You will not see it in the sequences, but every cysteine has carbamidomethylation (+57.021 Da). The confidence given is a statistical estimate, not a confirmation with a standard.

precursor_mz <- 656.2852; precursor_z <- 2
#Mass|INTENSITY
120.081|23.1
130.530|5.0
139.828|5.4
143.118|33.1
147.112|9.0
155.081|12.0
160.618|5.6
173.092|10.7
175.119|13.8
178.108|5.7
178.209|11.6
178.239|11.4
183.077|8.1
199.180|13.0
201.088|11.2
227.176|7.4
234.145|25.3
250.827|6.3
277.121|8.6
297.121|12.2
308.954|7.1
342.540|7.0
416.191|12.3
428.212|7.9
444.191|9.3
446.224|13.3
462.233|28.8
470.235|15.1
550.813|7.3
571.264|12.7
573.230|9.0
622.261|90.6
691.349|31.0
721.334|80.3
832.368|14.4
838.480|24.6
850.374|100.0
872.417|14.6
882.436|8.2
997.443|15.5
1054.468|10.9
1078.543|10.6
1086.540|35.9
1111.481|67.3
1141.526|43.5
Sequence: EAGGFEVCSAER [very strong, 99%]
Mass error: -0.2 ppm
Matched intensity: 56%
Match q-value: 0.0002
Explained peaks: 175.119 [y_1]; 462.233 [y_4]; 622.261 [y_5]; 721.334 [y_6]; 850.374 [y_7]; 997.443 [y_8]; 1054.468 [y_9]; 1111.481 [y_10]; 201.088 [b_2]; 832.368 [y_7-H2O]; 183.077 [b_2-H2O]; 297.121 [b_4-H2O]; 444.191 [b_5-H2O]; 573.230 [b_6-H2O]; 173.092 [a_2]; 277.121 [internal FE]; 120.081 [F immonium]

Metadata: Species in the dataset: Spodoptera frugiperda and Trichoplusia ni. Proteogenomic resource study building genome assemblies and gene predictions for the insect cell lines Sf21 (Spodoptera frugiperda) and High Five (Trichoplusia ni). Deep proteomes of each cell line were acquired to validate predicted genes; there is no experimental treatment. Conditions of this sample: strain: High Five; material: cells; extract: tryptic peptides, high pH reversed-phase prefractionated; method: MaxQuant Andromeda peak list, HCD FTMS. The digestion used trypsin. Note that fragments of known charge are reported as if singly charged.